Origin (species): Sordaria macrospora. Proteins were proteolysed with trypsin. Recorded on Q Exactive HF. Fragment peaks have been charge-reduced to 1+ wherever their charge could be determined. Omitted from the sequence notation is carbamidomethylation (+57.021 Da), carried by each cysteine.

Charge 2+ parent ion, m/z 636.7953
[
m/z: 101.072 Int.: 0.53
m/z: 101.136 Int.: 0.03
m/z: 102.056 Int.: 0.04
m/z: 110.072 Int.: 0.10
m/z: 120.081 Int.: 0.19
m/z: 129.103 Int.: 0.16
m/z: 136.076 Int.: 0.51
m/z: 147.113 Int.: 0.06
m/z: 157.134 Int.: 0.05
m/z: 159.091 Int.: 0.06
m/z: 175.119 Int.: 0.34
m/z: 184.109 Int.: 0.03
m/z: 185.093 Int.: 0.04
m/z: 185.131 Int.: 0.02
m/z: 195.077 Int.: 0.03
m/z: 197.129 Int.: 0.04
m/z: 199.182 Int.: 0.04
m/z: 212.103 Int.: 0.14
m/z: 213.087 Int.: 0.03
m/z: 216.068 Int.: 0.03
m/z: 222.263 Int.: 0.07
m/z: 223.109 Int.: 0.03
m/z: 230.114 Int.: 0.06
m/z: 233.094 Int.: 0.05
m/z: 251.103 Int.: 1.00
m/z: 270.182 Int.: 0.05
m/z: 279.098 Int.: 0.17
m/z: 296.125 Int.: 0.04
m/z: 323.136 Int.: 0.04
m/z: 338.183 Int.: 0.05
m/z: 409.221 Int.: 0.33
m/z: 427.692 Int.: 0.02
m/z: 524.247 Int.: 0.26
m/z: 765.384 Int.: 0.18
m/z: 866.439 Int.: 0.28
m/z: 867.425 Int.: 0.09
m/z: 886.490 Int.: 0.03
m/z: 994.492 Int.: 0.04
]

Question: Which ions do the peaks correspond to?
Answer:
Imm-Q: 101.07
Imm-Y: 136.08
y1+: 175.12
int(QT-H2O): 212.10
int(QT): 230.11
a2+: 251.10
b2+: 279.10
y2+: 338.18
y3+: 409.22
y4+: 524.25
y6+: 765.38
y7+: 866.44
y8+: 994.49

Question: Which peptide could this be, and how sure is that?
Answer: DYQTQIDAYR
Confidence: very strong, 99%

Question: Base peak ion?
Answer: You are looking at a2+ at m/z 251.103, which corresponds to the first 2 residues (DY), charge 1+, minus CO.

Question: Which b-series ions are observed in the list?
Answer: b2.